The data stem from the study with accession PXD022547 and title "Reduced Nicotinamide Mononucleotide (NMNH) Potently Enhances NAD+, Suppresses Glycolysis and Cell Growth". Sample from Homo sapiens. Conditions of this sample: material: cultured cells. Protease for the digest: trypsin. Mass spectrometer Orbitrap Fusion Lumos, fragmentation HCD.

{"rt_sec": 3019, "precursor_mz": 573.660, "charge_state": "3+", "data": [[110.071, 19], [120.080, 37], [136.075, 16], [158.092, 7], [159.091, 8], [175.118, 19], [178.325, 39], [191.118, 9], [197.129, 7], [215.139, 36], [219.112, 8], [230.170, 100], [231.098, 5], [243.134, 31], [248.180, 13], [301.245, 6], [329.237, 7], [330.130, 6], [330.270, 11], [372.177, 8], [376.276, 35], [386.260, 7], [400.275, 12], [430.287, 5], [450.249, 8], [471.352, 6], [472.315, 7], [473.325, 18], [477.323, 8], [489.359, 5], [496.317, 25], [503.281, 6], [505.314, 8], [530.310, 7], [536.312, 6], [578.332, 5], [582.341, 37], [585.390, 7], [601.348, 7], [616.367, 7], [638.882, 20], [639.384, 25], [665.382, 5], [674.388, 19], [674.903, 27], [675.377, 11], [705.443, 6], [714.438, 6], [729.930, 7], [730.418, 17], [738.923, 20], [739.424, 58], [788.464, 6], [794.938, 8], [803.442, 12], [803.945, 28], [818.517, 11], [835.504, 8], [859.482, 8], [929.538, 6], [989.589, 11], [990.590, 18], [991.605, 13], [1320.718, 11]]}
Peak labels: intact tag at 230.17, y9++ at 582.34, immonium F at 120.08, a2+ at 215.14, b2+ at 243.13, y7++ at 496.32, y10++ isotope at 639.38, y12++ at 738.92, y10++ at 638.88, y1+ at 175.12, y12-NH3++ at 730.42, y13++ at 803.44, b3+ at 372.18, y4+ at 450.25, y13-NH3++ at 794.94, int GDK(tmt) at 530.31, y1-NH3+ at 158.09, int GDK(tmt)A at 601.35, int EEA at 330.13
Best match: IEEALGDK(tmt)AIFAGR (0.99)
Mods: a TMT 6/10/11-plex tag on K8
Intensity explained: 44%
Cleavages seen: 8 of 13
Protein match: Beta-enolase (ENO3, P13929)
Order not shown by the fragments: G6-D7, K8-I10, F11-G13